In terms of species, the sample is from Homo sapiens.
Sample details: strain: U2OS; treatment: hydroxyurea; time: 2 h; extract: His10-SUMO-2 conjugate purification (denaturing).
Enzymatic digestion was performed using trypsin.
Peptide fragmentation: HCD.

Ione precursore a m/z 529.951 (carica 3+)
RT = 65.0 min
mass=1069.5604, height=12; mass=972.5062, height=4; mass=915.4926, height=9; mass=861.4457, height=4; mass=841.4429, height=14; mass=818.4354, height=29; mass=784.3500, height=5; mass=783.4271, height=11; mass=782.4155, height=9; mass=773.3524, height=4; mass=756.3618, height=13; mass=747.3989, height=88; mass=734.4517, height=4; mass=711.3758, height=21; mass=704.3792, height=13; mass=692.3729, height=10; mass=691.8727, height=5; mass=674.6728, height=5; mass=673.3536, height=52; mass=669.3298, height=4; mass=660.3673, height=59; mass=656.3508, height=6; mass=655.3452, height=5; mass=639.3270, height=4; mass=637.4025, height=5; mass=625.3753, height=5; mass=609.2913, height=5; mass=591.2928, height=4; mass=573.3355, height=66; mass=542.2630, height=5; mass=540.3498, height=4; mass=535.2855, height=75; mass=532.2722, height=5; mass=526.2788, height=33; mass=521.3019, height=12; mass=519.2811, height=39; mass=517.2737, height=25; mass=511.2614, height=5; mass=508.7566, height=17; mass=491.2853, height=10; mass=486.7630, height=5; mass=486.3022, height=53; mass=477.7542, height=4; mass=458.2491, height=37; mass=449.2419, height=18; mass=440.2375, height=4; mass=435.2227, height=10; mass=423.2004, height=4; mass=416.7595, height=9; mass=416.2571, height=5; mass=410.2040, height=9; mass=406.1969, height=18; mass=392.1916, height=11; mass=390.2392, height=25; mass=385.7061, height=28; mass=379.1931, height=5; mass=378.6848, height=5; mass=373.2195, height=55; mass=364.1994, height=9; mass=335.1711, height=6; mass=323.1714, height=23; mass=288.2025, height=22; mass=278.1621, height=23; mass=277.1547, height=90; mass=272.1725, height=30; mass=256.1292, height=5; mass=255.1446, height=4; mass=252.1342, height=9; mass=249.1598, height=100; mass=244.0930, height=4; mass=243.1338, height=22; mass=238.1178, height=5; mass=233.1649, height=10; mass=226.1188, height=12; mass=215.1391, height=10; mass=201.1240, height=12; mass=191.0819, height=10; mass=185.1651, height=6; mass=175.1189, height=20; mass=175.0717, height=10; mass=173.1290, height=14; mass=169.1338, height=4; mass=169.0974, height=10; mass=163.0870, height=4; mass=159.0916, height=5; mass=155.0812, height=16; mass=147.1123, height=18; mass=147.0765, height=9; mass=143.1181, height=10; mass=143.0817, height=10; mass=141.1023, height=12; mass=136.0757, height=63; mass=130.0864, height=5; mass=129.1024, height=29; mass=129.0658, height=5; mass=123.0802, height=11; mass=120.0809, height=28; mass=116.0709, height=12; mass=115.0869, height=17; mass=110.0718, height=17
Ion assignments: y1 +R 175.12; y2 +P 272.17; y3 +T 373.22; y4 +L 486.30; y5 +S 573.34; y6 +S 660.37; y7 +S 747.40; y8 +A 818.44; y9 +P 915.49; y9^2 458.25; y10 +G 972.51; y10^2 486.76; y11 +P 1069.56; y11^2 535.29; y13^2 +LE 656.35; b2 +IY 277.15; b3 +L 390.24; b4 +E 519.28; b6 +PG 673.35; b8 +PA 841.44; y2-NH3 255.14; y5-H2O^2 278.16; y9-H2O^2 449.24; y10-H2O^2 477.75; y11-H2O^2 526.28; y12-NH3^2 591.29; b6-H2O 655.35; a2 249.16; a4 491.29; internal PA-CO 141.10; internal SS-CO 147.08; internal PG 155.08; internal PA 169.10; internal SL-CO 173.13; internal SS 175.07; internal SL 201.12; internal LT 215.14; internal GPA 226.12; internal PAS-H2O 238.12; internal LE 243.13; internal PGP 252.13; internal PAS 256.13; internal PGPA 323.17; internal YLE 406.20; internal PGPAS 410.20; imm. Y 136.08
Call: IYLEPGPASSSLTPR 0.99
PTMs: none | Elemental formula: C71H114N18O23 | Explained intensity: 70% | Species: Homo sapiens